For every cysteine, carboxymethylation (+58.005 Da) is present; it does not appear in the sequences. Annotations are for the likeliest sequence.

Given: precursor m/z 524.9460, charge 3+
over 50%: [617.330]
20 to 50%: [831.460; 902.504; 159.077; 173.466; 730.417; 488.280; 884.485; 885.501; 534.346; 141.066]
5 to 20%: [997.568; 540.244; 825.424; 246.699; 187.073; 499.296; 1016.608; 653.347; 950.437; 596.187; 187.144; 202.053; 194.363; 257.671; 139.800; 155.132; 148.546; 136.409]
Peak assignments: a2 = 159.077; b2 = 187.073; y4 = 488.280; y9-H2O²⁺ = 499.296; b7-H2O = 540.244; y5 = 617.330; y6 = 730.417; b10-H2O = 825.424; y7 = 831.460; y8-H2O = 884.485; y8 = 902.504; y9-H2O = 997.568
Candidates, best first:
1. GEGGSGLLATIEEAIR | highly likely, 90%
Calculated monoisotopic mass: 1571.8155 Da
Precursor error: +0.4 ppm
Intensity explained: 60%
Bonds covered: 6 of 15
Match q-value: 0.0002
Precursor neutral mass: 1571.816 Da
Residues the ladder does not order: G1-E2, G3-L8, E13-R16

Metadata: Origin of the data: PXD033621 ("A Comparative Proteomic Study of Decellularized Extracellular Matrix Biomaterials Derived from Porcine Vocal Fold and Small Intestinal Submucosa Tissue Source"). Sample source (organism): Sus scrofa. Protease: trypsin. For these measurements the instrument was Orbitrap Fusion.